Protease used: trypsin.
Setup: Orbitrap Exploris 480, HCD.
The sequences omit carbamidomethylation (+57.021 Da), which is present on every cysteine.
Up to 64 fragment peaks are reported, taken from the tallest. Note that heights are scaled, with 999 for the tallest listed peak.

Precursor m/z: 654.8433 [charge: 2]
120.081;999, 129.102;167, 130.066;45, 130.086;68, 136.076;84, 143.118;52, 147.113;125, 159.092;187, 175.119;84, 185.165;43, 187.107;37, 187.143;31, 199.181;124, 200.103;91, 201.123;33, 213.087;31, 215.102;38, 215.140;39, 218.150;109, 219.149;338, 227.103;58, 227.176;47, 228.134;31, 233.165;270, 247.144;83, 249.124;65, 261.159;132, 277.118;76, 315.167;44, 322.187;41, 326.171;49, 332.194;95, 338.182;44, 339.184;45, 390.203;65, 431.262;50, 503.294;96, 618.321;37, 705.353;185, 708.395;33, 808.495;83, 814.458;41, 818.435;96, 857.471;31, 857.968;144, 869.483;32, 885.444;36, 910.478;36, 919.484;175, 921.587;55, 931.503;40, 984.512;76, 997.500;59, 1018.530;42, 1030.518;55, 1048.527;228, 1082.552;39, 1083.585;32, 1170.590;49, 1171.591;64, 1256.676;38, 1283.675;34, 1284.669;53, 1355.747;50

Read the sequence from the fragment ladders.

The precursor is at m/z 654.8433, its charge is 2+, and its neutral mass is 1307.672 Da.

In the y series, reading runs from the C-terminus and begins at water plus a proton (19.018):
y1 175.119: +156.101 = R
y? 503.294: +328.175 = a stretch of undetermined residues
y? 618.321: +115.027 = D
y? 705.353: +87.032 = S
y? 818.435: +113.082 = L/I
y? 1048.527: +230.092 = perhaps E + T, or M + V (order unknown)
Difference between MH+ and the last y ion: 260.15 = perhaps F + L/I (order unknown)

The b-ion series, read from the N-terminus, with a start of 1.007 (one proton):
b2 261.159: +260.152 = perhaps F + L/I (order unknown)
b3 390.203: +129.044 = E
b? 919.484: +529.281 = a stretch of undetermined residues
Step from the last b ion to MH+ less water: 371.18 = a stretch of undetermined residues

Across the two ladders, b 390.203 to the complement of y 818.435: 101.05 = T
Across the two ladders, b 919.484 to the complement of y 503.294: 113.09 = L/I
Across the two ladders, b 919.484 to the complement of y 175.119: 215.08 = perhaps N + T, or Q + S (order unknown)

Combined: <gap 260.152>ETLSDL<gap 215.08>R. These steps give only the mass of each gap. L stands for leucine or isoleucine, which have the same mass.

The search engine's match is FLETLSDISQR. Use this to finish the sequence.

- FL: calculated 260.152, observed 260.152
- SQ: calculated 215.091, observed 215.08
Peptide mass: 1307.672 Da (calculated).

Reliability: 99%
Identified fragments: 120.081 [Imm-F], 175.119 [y1+], 187.143 [int. TL-CO], 201.123 [int. LS], 215.140 [int. TL], 233.165 [a2+], 261.159 [b2+], 390.203 [b3+], 503.294 [y4+], 618.321 [y5+], 705.353 [y6+], 818.435 [y7+], 919.484 [b8+], 1030.518 [y9-H2O+], 1048.527 [y9+]